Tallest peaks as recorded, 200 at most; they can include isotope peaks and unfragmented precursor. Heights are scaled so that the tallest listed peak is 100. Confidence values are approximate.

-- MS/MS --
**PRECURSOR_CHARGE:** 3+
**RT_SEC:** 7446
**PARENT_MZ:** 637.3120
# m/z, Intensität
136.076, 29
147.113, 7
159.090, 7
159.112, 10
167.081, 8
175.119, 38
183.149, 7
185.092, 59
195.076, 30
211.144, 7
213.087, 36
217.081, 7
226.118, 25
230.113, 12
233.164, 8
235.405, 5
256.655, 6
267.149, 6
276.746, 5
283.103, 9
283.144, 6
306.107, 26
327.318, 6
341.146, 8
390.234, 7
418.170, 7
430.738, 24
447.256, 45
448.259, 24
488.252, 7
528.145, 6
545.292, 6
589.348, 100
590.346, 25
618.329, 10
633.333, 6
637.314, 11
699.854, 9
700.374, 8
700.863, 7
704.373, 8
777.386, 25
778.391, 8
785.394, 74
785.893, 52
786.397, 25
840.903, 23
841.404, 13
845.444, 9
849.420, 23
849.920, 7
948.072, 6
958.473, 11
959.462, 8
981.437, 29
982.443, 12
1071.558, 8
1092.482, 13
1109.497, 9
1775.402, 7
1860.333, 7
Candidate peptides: {"DPQGNYFIDRDGPLFR": "firm"}
Formula: C86H124N24O26
Monoisotopic mass: 1908.9119 Da
Mass error: +1.2 ppm
Backbone bonds with an ion: 9 of 15
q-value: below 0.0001
Source protein: BTB/POZ domain-containing protein KCTD6 (Kctd6, Q8BNL5)
Protein positions: 51-66
Organism: Mus musculus
Order not fixed by the main ion series: D1-P2, G4-N5, F7-I8, G12-F15
Marked peaks:
y5 589.35
y13^2 785.39
a2 185.09
y13^2 13C 785.89
y1 175.12
b2 213.09
b2-H2O 195.08
imm. Y 136.08
y5 13C 590.35
internal PQ 226.12
y13^2 13C2 786.40
y7^2 430.74
y14^2 849.42
y14-NH3^2 840.90
y14-NH3^2 13C 841.40
p^3 637.31
y8-NH3 958.47
y10^2 618.33
y11^2 699.85
y6 704.37
y9-NH3 1071.56
b3 341.15
y8^2 488.25
internal PL-CO 183.15
y14^2 13C 849.92
internal PL 211.14

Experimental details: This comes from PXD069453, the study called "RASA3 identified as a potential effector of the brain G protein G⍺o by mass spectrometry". The biological source of the sample is Mus musculus. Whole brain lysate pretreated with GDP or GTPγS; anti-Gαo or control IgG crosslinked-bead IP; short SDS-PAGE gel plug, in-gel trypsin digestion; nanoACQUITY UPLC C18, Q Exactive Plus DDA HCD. Digestion enzyme: trypsin. The fragmentation method was HCD, and the measurements were made on Q Exactive Plus.